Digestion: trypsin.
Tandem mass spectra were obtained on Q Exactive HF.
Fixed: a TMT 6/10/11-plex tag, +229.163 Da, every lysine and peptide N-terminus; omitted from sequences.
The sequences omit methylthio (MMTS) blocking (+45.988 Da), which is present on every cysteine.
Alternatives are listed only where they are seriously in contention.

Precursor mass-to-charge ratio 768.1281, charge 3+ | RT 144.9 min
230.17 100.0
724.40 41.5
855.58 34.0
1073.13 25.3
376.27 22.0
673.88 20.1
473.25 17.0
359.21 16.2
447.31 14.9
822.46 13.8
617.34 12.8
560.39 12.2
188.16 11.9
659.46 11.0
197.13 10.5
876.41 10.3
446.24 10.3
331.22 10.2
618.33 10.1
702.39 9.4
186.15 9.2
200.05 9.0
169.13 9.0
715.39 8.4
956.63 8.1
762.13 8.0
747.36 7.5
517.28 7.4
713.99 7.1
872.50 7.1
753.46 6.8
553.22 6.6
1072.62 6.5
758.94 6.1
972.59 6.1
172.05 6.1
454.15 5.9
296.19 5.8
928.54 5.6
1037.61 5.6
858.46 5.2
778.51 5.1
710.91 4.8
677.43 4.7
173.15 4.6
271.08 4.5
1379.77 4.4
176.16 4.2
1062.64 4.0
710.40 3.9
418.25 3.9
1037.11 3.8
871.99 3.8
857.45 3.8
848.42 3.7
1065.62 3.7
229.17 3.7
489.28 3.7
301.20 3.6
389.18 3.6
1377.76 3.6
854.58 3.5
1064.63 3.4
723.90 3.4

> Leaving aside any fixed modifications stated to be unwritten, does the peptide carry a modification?
Nope.

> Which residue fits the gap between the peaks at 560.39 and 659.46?
Delta = 99.07; match: valine (V) (residue mass 99.07).

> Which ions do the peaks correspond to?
{"y1": 376.27, "y2": 447.31, "y3": 560.39, "y4": 659.46, "y6": 855.58, "y7": 956.63, "y9(2+)": 713.99, "y10(2+)": 778.51, "y14(2+)": 972.59, "b1": 359.21, "b2": 446.24, "b3": 517.28, "b4": 618.33, "b5": 747.36, "b6": 876.41, "b7(2+)": 617.34, "b8(2+)": 673.88, "b9(2+)": 724.40, "b11(2+)": 822.46, "b12(2+)": 871.99, "b13(2+)": 928.54, "b9-H2O(2+)": 715.39, "a1": 331.22, "a2": 418.25, "a3": 489.28, "a6": 848.42, "prec-H2O(3+)": 762.13, "internal PV-CO": 169.13, "internal PV": 197.13, "internal PVV": 296.19, "cleaved tag": 230.17, "b12(2+) M+1": 872.50}

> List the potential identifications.
ESATEEKLTPVVLAK, probability 0.99

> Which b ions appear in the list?
b1, b2, b3, b4, b5, b6, b7, b8, b9, b11, b12 and b13.